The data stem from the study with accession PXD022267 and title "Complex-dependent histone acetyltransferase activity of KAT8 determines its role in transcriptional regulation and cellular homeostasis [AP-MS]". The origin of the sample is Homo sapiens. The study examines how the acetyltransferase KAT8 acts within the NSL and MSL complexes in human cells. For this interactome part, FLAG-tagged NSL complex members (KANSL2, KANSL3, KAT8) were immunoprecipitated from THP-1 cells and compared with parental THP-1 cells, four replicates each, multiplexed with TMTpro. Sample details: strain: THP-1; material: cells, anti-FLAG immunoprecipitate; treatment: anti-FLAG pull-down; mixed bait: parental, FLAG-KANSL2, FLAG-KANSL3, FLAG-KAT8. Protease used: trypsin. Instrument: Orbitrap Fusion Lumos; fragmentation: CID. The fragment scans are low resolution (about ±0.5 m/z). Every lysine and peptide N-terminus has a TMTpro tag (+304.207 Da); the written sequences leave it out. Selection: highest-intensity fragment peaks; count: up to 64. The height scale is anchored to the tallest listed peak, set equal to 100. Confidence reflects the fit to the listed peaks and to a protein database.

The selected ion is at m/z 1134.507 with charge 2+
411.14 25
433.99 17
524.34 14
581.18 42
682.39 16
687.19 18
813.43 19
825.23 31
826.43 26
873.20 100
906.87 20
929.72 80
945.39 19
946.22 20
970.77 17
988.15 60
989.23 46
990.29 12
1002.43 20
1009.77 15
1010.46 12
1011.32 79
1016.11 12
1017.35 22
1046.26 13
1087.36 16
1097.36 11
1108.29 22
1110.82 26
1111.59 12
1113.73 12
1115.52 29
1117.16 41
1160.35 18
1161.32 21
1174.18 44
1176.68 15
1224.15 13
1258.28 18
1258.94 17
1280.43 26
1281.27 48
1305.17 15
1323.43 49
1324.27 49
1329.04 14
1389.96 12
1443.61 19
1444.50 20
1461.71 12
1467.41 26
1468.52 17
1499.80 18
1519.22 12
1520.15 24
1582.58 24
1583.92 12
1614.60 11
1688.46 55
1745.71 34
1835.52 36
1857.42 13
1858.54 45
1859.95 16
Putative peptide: EFPFYGDYGSNYLYDN
P(correct): 99%
Elemental formula: C101[13C]7H139N19[15N]2O33
Intensity explained: 31%
Backbone bonds with an ion: 9 of 15
Protein: Histatin-1 (HTN1, P15515)
Location: 42-57
Species: Homo sapiens
Residues whose order the peaks leave open: P3-F4, G6-D7, G9-S10, Y12-L13, Y14-N16
Annotation: y3 at 411.14, b1 at 433.99, b2 at 581.18, y5 at 687.19, b4 at 825.23, y8 at 945.39, b5 at 988.15, b5 iso1 at 989.23, a6 at 1017.35, y9 at 1108.29, b7 at 1160.35, y11 at 1280.43, b8 at 1323.43, b8 iso1 at 1324.27, y12 at 1443.61, y12 iso1 at 1444.50, b10 at 1467.41, b10 iso1 at 1468.52